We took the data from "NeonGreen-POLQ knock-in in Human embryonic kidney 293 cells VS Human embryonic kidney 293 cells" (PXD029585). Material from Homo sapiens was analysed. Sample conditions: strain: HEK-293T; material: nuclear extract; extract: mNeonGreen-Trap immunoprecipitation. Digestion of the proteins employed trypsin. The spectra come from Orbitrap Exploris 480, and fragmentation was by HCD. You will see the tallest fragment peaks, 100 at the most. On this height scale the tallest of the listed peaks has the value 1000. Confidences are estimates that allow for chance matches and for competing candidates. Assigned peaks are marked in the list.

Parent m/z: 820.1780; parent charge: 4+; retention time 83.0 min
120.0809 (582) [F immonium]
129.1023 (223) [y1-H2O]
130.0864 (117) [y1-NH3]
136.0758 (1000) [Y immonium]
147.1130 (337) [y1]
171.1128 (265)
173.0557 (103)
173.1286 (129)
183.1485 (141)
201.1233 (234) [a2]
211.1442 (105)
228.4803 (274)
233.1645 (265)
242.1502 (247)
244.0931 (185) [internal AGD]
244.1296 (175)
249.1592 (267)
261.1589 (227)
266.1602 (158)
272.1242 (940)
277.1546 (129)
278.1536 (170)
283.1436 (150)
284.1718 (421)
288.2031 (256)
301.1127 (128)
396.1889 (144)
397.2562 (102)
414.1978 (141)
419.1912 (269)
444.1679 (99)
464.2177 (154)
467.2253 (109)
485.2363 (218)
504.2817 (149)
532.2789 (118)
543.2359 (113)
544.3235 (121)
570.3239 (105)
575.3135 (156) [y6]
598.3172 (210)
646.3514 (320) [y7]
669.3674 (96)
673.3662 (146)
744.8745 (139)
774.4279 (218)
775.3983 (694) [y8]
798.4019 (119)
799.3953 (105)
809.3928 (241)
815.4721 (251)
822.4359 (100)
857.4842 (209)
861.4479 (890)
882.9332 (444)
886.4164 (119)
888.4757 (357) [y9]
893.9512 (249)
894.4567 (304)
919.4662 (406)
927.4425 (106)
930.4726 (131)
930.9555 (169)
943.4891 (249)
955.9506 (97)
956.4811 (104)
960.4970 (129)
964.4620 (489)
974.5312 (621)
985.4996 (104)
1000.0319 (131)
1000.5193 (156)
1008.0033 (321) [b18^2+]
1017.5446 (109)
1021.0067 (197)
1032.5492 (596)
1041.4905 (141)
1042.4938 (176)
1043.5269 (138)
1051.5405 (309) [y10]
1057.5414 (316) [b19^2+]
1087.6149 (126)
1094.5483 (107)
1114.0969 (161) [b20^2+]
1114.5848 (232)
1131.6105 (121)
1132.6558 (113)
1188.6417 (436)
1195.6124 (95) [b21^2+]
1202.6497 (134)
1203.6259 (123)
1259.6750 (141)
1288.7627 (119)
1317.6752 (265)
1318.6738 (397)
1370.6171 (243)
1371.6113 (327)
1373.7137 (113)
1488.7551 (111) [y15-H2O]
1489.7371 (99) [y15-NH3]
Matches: {"LDPSIFESLQKERVEAGDVIYIEANSGAVK": "fairly confident"}
Chemical formula: C145H233N37O49 | Intensity explained: 24% | Bond coverage: 8 of 29 | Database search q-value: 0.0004 | Species: Homo sapiens | Measured neutral mass: 3276.683 Da | Order taken from the database: L1-D18, N25-V29
Probably co-isolated: DGVFLYFEDNAGVIVNNKGEMK/3 at m/z 820.40, with b2 173.06, b3 272.12, y2 278.15, b4 419.19, y4 464.22, b5 532.28, y8 919.47, y9 1032.55, y10 1131.61, y11 1188.64, y12 1259.68, y13 1373.71